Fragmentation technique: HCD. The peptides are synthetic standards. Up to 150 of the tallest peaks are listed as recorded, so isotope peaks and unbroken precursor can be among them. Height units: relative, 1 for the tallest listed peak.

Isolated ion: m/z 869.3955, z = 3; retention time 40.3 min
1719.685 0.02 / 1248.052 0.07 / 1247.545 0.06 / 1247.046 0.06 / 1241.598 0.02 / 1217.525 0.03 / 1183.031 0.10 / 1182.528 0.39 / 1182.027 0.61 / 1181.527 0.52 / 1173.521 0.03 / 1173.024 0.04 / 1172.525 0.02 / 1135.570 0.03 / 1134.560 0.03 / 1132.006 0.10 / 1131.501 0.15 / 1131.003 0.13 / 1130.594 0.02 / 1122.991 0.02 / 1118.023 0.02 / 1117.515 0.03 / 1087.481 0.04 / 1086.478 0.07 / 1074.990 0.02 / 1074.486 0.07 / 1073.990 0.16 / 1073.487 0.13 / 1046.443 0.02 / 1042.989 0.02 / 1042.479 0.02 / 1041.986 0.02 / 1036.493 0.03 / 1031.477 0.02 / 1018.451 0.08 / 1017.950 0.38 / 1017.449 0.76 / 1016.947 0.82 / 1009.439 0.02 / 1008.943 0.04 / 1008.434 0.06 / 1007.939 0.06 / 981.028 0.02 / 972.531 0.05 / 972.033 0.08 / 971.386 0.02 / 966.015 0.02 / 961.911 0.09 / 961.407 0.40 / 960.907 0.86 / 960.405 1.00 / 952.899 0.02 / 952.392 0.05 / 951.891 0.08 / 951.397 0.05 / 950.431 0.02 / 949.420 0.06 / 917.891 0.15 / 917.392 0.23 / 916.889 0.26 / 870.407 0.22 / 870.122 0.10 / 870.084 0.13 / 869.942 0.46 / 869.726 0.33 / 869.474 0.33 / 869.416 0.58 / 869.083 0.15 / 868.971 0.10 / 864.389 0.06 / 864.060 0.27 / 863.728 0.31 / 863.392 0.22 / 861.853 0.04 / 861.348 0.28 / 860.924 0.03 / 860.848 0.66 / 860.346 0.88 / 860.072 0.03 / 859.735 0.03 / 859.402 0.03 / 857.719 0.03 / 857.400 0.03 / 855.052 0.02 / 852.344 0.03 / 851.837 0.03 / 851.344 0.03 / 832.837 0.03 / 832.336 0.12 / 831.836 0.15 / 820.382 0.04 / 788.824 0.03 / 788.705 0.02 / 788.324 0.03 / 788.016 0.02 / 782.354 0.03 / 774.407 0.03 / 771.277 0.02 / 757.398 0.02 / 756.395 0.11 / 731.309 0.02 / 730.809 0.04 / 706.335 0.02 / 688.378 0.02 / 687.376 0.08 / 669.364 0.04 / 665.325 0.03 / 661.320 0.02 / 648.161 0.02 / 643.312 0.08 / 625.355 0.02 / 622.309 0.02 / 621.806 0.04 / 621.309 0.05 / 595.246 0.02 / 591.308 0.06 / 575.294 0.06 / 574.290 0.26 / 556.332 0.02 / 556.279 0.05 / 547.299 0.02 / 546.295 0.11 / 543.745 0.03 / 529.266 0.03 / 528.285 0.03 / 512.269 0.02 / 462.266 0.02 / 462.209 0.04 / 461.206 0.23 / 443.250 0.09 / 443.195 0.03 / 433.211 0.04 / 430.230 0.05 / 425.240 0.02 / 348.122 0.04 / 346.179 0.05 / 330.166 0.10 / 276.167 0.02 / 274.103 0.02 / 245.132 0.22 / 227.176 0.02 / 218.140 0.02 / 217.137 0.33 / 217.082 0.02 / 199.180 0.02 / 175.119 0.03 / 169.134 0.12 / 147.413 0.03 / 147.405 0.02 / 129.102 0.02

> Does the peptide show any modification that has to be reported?
Negative.

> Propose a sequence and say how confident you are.
IMTDIISIGSDNEMHENDESVTR
Confidence: 99%

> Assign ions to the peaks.
y1 = 175.119, int II-CO = 199.180, int TD = 217.082, a2 = 217.137, a2+i = 218.140, int II = 227.176, b2 = 245.132, y2 = 276.167, int TDI = 330.166, b3 = 346.179, int MTD = 348.122, a4 = 433.211, b4-H2O = 443.195, int TDII = 443.250, b4 = 461.206, b4+i = 462.209, y4 = 462.266, y9^2 = 543.745, a5 = 546.295, a5+i = 547.299, b5-H2O = 556.279, b5 = 574.290, b5+i = 575.294, y5 = 591.308, b6-H2O = 669.364, b6 = 687.376, b6+i = 688.378, y6 = 706.335, y12^2 = 730.809, y12^2+i = 731.309, b7-H2O = 756.395, b7-H2O+i = 757.398, b7 = 774.407, y21^3 = 788.016, y13^2 = 788.324, y13^2+i = 788.824, y7 = 820.382, y14^2 = 831.836, y14^2+i = 832.336, y14^2+2i = 832.837, y15-H2O^2 = 851.344, y15^2 = 860.346, y15^2+i = 860.848, y15^2+2i = 861.348, y15^2+3i = 861.853, precursor-H2O^3 = 863.392, precursor-H2O^3+i = 863.728, precursor-H2O^3+2i = 864.060, precursor-H2O^3+3i = 864.389, y16^2 = 916.889, y16^2+i = 917.392, y16^2+2i = 917.891, y8 = 949.420, y8+i = 950.431, y17-H2O^2 = 951.397, y17-NH3^2 = 951.891, y17-NH3^2+i = 952.392, y17-NH3^2+2i = 952.899, y17^2 = 960.405, y17^2+i = 960.907, y17^2+2i = 961.407, y17^2+3i = 961.911, y18-H2O^2 = 1007.939, y18-H2O^2+i = 1008.434, y18-H2O^2+2i = 1008.943, y18-H2O^2+3i = 1009.439, y18^2 = 1016.947, y18^2+i = 1017.449, y18^2+2i = 1017.950, y18^2+3i = 1018.451, y19^2 = 1073.487, y19^2+i = 1073.990, y19^2+2i = 1074.486, y19^2+3i = 1074.990, y9 = 1086.478, y9+i = 1087.481, y20^2 = 1131.003, y20^2+i = 1131.501, y20^2+2i = 1132.006, y21-H2O^2 = 1172.525, y21-NH3^2 = 1173.024, y21-NH3^2+i = 1173.521, y21^2 = 1181.527, y21^2+i = 1182.027, y21^2+2i = 1182.528, y21^2+3i = 1183.031, y10 = 1217.525, y22^2 = 1247.046, y22^2+i = 1247.545, y22^2+2i = 1248.052, y15 = 1719.685